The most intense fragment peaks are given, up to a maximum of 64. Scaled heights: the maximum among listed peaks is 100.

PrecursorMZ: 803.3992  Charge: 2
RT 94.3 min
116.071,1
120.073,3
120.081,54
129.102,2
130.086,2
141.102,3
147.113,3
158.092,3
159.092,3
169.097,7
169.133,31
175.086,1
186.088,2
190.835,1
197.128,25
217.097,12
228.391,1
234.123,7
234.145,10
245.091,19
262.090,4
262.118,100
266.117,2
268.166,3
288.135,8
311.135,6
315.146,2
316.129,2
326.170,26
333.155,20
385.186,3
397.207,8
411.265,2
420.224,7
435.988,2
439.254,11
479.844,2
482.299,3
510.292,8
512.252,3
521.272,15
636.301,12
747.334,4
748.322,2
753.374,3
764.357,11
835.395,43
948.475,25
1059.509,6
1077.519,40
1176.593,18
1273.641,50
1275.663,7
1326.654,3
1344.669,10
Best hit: FNAPVEIAQDTWSK (prob. 0.99)
Mods: none | Precursor error: +0.2 ppm | Matched intensity: 91% | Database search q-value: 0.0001 | Precursor neutral mass: 1604.784 Da
Marked peaks:
b2+	262.118
Imm-F	120.081
y11+	1273.641
y7+	835.395
y9+	1077.519
internal PV-CO	169.133
internal PVE	326.170
y8+	948.475
internal PV	197.128
b3+	333.155
b2-NH3+	245.091
y10+	1176.593
y4+	521.272
y5+	636.301
y6+	764.357
internal PVEI	439.254
y12+	1344.669
y2+	234.145
internal TW	288.135
internal PVEIA	510.292
internal APVE	397.207
y3+	420.224
a2+	234.123
internal AP	169.097
y9-H2O+	1059.509
y6-NH3+	747.334
y1+	147.113
internal AP-CO	141.102
internal APV	268.166
b5-NH3+	512.252
Imm-W	159.092
internal NA-CO	158.092
b3-NH3+	316.129
y1-NH3+	130.086
internal NA	186.088
b3-H2O+	315.146
y1-H2O+	129.102

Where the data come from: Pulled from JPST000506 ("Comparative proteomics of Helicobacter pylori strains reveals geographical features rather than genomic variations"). Experimental condition: organism: Helicobacter pylori. Digested with trypsin.